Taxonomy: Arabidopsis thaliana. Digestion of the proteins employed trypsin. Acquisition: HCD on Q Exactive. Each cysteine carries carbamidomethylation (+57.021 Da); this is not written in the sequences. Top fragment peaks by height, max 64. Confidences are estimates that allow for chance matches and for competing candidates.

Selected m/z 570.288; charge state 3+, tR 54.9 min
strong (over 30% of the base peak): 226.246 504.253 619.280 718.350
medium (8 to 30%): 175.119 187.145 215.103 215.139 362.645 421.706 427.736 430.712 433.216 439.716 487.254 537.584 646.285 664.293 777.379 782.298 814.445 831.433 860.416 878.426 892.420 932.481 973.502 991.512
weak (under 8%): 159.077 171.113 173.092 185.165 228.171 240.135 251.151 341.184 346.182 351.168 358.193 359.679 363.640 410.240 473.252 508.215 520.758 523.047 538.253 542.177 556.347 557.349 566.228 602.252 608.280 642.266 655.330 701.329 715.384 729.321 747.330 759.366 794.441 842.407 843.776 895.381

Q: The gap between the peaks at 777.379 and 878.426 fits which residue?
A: The spacing of 101.047 matches threonine (T), whose residue mass is 101.048.

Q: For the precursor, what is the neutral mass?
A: 1707.842 Da, where the mass equals 3 times (m/z − 1.00728).

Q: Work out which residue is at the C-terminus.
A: Arginine, written R.

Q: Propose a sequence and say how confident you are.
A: EKGGYEITIVDASNGR
Estimated confidence: high

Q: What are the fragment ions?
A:
- internal-AS, 159.077
- y1+, 175.119
- internal-IT-CO, 187.145
- internal-VD, 215.103
- internal-IT, 215.139
- b2-H2O+, 240.135
- y3+, 346.182
- y7-NH3++, 351.168
- y7++, 359.679
- b8-H2O++, 430.712
- y4+, 433.216
- b8++, 439.716
- b9-H2O++, 487.254
- y5+, 504.253
- y6-NH3+, 602.252
- y6+, 619.280
- b6-H2O+, 646.285
- b6+, 664.293
- y7-NH3+, 701.329
- y7+, 718.350
- b7-H2O+, 759.366
- b7+, 777.379
- y8+, 831.433
- b8-H2O+, 860.416
- b8+, 878.426
- y9+, 932.481
- b9-H2O+, 973.502
- b9+, 991.512

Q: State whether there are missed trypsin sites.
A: The number of missed sites is 1: after K2.

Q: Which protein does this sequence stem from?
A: Cytochrome f (petA, P56771), residues 221 to 236; the same sequence is also encoded elsewhere (other genes: 1).